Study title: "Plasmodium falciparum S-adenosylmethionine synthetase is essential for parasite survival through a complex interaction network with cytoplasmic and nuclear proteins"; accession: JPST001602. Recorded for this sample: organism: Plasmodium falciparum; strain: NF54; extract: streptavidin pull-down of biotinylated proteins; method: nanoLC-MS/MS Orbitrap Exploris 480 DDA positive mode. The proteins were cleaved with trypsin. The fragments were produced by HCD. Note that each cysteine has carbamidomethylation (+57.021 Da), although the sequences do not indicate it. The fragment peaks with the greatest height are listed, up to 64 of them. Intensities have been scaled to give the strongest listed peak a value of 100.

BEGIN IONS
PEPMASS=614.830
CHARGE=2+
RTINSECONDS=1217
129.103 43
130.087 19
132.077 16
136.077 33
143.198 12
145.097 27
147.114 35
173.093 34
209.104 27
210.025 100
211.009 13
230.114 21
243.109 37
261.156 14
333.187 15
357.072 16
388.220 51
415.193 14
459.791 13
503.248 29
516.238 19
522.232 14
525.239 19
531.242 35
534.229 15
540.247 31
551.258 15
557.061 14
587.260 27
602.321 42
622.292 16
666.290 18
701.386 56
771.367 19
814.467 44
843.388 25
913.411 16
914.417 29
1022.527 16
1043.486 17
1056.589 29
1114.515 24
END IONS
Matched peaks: y1+ 147.11, y4+ 388.22, y5+ 503.25, y6+ 602.32, y7+ 701.39, y8+ 814.47, b2+ 173.09, b4+ 415.19, y1-H2O+ 129.10, y1-NH3+ 130.09, a2+ 145.10
Potential peptides:
  TANQLVVDGPSK (prob. 0.99)
Calculated monoisotopic mass: 1227.6459 Da; Explained intensity: 36%; Neutral mass: 1227.645 Da; Cleavage: one end was not made by the enzyme